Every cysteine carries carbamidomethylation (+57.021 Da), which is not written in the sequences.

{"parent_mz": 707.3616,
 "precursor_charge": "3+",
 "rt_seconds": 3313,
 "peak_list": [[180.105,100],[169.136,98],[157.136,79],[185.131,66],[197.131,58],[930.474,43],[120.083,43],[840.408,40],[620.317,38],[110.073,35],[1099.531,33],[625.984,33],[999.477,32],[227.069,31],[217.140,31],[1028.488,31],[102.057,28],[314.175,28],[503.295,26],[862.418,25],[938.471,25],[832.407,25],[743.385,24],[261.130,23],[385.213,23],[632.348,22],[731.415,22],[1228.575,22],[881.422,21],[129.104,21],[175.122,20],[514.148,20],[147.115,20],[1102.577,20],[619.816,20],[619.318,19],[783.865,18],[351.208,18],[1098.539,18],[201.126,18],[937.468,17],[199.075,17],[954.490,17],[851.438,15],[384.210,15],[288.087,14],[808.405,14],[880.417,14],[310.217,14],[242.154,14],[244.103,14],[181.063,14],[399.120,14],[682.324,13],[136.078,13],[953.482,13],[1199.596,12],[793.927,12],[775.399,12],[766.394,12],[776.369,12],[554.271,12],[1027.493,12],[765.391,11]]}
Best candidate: LMPVLGM(ox)YTVHSWEEGVR
P(correct): 45%
Next best: LM(ox)PVLGMYTVHSWEEGVR (40%)
Protein: Acetaldehyde dehydrogenase (BTBSAS_20015, A0A1D2LUF8)
Neutral mass: 2119.063 Da
Peak labels for the leading candidate: imm(E) = 102.057 | imm(H) = 110.073 | imm(Y) = 136.078 | y1 = 175.122 | a2 = 217.140 | y16+++ = 625.984 | y13++ = 783.865 | y14-CH4SO++ = 808.405 | y14++ = 840.408 | y7 = 862.418 | y15-NH3++ = 881.422 | y16++ = 938.471 | y8 = 999.477 | y9 = 1098.539 | y10 = 1199.596

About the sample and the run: Sample details: material: bacterial cells; medium: meat simulation medium; time: exponential growth phase. The proteins were cleaved with trypsin. Recorded with HCD fragmentation (instrument: Q Exactive HF-X).